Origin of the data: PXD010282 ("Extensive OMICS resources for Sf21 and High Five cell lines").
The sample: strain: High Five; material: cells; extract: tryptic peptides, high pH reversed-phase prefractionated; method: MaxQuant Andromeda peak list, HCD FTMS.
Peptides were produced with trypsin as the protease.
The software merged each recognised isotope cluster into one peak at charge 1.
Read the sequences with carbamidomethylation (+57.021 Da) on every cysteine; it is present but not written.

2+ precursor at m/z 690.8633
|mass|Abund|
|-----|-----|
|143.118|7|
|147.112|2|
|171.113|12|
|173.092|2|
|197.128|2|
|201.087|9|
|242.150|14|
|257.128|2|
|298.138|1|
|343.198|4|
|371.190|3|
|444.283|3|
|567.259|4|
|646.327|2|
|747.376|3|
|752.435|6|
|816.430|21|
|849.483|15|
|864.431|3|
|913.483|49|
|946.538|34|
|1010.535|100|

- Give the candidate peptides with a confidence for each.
  GLAEPPPQM[Oxidation]PSIK, probability 99%

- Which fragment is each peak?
  y9 1010.535 | y8 913.483 | y9-CH4SO 946.538 | y7 816.430 | y8-CH4SO 849.483 | b3 242.150 | b2 171.113 | int. AE 201.087 | a2 143.118 | y7-CH4SO 752.435 | a4 343.198 | int. PPPQM[Oxidation] 567.259 | y4 444.283 | b4 371.190 | y1 147.112 | int. AE-CO 173.092 | int. AEP 298.138

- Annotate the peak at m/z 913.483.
  The ion observed at m/z 913.483 is y8. It represents the last 8 residues (PPQMPSIK), charge 1+.

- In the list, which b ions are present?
  b2, b3 and b4.

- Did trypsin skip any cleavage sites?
  Missed cleavages: none.